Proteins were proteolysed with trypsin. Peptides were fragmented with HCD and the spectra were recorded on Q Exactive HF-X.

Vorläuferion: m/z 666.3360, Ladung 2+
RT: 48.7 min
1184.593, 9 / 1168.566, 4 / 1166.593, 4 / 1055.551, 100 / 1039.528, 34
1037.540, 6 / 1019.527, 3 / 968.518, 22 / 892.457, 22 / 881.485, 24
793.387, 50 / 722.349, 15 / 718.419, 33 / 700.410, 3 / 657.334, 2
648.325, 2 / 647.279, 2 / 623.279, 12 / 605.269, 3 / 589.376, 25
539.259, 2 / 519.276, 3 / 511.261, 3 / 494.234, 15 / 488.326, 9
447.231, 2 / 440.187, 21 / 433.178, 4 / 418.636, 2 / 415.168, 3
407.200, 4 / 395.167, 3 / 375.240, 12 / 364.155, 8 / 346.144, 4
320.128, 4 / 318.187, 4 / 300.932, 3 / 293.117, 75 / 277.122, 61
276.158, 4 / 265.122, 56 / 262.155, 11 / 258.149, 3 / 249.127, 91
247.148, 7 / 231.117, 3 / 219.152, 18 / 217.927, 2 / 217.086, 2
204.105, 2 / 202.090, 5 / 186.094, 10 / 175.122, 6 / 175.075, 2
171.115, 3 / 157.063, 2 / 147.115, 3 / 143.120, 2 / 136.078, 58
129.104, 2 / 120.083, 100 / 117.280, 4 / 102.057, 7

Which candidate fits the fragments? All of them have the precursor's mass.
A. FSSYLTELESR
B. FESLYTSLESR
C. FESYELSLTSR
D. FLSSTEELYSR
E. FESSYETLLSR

Choice E, FESSYETLLSR.

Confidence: 99%
Assignments:
mz,ion
175.122,y1 +R
262.155,y2 +S
375.240,y3 +L
488.326,y4 +L
589.376,y5 +T
718.419,y6 +E
881.485,y7 +Y
968.518,y8 +S
1055.551,y9 +S
1184.593,y10 +E
277.122,b2 +FE
364.155,b3 +S
700.410,y6-H2O
1037.540,y9-H2O
519.276,y9-H2O++
1166.593,y10-H2O
346.144,b3-H2O
433.178,b4-H2O
249.127,a2
657.334,precursor-H2O++
157.063,int SS-H2O
175.075,int SS
217.086,int ES
102.057,immonium E
120.083,immonium F
136.078,immonium Y
Probably co-isolated: YEFVAVESMEK (2+, m/z 666.32): y1 147.115, y2 276.158, b2 293.117, y3 407.200, b3 440.187, y4 494.234, b4 539.259, y5 623.279, y6 722.349, y7 793.387, y8 892.457, y9 1039.528, y10 1168.566